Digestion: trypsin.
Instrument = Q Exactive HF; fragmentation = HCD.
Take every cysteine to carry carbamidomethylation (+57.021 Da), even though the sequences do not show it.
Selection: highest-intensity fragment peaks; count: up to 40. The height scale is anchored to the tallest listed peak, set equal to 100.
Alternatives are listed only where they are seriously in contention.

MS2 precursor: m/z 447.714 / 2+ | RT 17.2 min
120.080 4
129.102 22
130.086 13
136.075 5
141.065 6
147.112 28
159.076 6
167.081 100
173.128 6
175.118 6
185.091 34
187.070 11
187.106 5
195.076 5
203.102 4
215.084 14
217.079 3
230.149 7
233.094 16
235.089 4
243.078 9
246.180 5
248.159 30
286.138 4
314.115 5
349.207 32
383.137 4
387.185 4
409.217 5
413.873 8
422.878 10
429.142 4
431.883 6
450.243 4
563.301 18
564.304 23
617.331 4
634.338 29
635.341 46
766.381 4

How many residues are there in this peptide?
The peptide has 8 residues.

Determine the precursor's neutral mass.
Computed: 893.413 Da. Method: (m/z − 1.00728) × 2.

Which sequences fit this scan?
#1 EMADVTTK	very high, 99%

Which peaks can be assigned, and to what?
349.207 y3 | 248.159 y2 | 634.338 y6 | 147.112 y1 | 129.102 y1-H2O | 563.301 y5 | 233.094 a2 | 130.086 y1-NH3 | 243.078 b2-H2O | 230.149 y2-H2O | 314.115 b3-H2O | 286.138 int. ADV | 429.142 b4-H2O | 387.185 int. ADVT